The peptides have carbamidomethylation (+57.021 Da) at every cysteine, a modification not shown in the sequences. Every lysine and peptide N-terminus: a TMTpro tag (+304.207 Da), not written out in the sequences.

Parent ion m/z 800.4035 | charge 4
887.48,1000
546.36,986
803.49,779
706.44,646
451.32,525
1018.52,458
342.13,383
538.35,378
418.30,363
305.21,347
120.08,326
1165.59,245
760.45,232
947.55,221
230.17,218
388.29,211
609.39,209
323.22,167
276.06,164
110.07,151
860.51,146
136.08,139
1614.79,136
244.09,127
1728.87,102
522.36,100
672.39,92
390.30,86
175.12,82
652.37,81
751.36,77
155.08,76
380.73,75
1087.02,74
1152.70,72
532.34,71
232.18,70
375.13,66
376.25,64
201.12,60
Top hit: IQPEDMFVCDINEQDISGPPASK - 99%
Modifications: only the fixed ones; Molecular formula: C126[13C]14H222N30[15N]4O46S2; Mass error: -0.7 ppm; Matched intensity: 77%; Backbone bonds with an ion: 12 of 22; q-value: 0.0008; From protein: Methylthioribulose-1-phosphate dehydratase (Apip, Q9WVQ5); Protein positions: 67-89; Protein's organism: Mus musculus; Precursor neutral mass: 3197.585 Da
Fragment assignments:
120.08 → immonium F
155.08 → internal-GP
201.12 → internal-IS
244.09 → internal-NE
276.06 → internal-CD
305.21 → intact tag
342.13 → internal-PED
375.13 → internal-VCD
390.30 → a1
418.30 → b1
451.32 → y1
538.35 → y2
546.36 → b2
609.39 → y3
706.44 → y4
803.49 → y5
860.51 → y6
887.48 → b5
947.55 → y7
1018.52 → b6
1165.59 → b7

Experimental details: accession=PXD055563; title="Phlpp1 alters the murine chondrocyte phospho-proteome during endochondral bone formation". The biological material was derived from Mus musculus. Sample details: material: chondrocytes; extract: total protein (unenriched); fraction: 09. Digest: trypsin. Instrument used: Orbitrap Fusion Lumos.